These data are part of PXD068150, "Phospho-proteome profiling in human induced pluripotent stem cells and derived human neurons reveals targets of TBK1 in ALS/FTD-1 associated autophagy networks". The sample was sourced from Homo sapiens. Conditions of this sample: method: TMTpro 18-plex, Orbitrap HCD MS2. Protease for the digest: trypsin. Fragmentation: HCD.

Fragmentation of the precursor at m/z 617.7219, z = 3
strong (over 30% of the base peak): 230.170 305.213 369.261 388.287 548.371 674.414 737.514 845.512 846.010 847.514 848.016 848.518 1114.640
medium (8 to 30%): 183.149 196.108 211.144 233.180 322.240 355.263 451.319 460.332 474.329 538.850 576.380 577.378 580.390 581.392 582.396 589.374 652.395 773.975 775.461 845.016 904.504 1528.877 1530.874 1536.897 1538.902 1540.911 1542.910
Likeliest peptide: (+304.21)-K(+304.21)PIETGS(-18.01)PK(+304.21), 90%
Modified residues: a TMTpro tag on the N-terminus, a TMTpro tag on K1, dehydration on S7 and a TMTpro tag on K9
Calculated monoisotopic mass: 1850.1447 Da
Explained intensity: 38%
Bonds covered: 6 of 8
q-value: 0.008
Source protein: Serine/arginine-rich splicing factor 11 (SRSF11, Q05519)
Position in protein: 443-451
Protein's organism: Homo sapiens
Neutral mass: 1850.144 Da
Matched peaks:
1114.640	y8
737.514	b1
305.213	intact tag
369.261	b1(2+)
548.371	y2
674.414	y4
904.504	y6
775.461	y5
538.850	b4(2+)
451.319	y1
589.374	b5(2+)
474.329	b3(2+)
652.395	b7(2+)